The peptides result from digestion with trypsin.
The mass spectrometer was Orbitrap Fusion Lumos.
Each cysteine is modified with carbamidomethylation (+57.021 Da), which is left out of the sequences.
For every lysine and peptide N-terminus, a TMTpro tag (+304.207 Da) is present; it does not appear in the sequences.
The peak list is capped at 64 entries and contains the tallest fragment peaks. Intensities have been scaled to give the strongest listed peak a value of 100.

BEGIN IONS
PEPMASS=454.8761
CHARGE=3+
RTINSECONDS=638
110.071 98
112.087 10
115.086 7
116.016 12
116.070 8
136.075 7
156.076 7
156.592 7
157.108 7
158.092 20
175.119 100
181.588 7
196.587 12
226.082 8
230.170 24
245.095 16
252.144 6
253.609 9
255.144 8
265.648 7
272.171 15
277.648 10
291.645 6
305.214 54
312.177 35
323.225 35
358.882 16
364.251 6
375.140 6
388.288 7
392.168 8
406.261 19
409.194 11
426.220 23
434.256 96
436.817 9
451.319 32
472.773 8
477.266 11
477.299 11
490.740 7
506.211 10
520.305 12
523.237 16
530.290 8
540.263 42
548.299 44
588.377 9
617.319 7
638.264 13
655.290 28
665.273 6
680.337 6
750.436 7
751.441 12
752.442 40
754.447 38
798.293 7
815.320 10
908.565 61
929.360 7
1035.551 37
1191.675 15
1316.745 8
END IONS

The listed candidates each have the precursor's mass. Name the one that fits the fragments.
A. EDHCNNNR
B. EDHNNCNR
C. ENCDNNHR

C, namely ENCDNNHR. Matched fragment ions of the b and y series: 3 for A, 3 for B and 10 for C.

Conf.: 99%
Fragment annotation: {"immonium H": 110.071, "immonium R-NH3": 112.087, "y2++": 156.592, "y1-H2O": 157.108, "y1-NH3": 158.092, "y1": 175.119, "intact tag": 305.214, "y2": 312.177, "a1": 406.261, "y3-NH3": 409.194, "y3": 426.220, "b1": 434.256, "a2": 520.305, "y4-NH3": 523.237, "b2-H2O": 530.290, "y4": 540.263, "b2": 548.299, "y5-NH3": 638.264, "y5": 655.290, "a3": 680.337, "y6-NH3": 798.293, "y6": 815.320, "y7": 929.360}